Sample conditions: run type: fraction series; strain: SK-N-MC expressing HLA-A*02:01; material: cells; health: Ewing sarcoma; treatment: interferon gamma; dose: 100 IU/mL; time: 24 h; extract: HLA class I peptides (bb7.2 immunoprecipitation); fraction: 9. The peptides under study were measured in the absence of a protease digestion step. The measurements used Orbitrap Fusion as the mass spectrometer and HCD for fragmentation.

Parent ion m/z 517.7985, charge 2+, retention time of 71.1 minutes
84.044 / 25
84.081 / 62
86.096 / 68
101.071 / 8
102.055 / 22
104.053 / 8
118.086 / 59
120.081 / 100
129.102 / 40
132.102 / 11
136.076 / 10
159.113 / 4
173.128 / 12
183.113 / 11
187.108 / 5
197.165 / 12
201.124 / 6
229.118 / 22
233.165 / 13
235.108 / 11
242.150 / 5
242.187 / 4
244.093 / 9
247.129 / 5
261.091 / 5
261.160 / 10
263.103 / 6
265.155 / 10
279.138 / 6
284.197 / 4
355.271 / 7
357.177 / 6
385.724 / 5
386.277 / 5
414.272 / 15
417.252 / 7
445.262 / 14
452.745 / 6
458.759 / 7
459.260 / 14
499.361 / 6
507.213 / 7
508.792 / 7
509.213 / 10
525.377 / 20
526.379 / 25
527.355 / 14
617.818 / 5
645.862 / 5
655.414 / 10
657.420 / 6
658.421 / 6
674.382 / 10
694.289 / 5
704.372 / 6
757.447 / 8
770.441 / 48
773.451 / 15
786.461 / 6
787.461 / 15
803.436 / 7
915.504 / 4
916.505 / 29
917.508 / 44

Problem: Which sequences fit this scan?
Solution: KVSVIQDFV 99%

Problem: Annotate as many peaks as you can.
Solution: 120.081 is imm(F), 86.096 is imm(L/I), 84.081 is imm(K-NH3), 118.086 is y1, 770.441 is b7, 917.508 is b8, 84.044 is imm(Q-NH3), 414.272 is b4, 527.355 is b5, 459.260 is b8²⁺, 235.108 is DF-CO internal, 655.414 is b6, 265.155 is y2, 244.093 is QD internal, 101.071 is imm(Q), 508.792 is parent-H2O²⁺, 263.103 is DF internal, 357.177 is IQD internal, 499.361 is a5, 187.108 is VS internal, 385.724 is b7²⁺, 386.277 is a4, 242.150 is IQ internal, 159.113 is VS-CO internal

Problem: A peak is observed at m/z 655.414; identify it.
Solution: The peak at m/z 655.414 is assigned to b6, which represents the first 6 residues (KVSVIQ), charge 1+.

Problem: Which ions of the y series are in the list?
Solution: y1 and y2.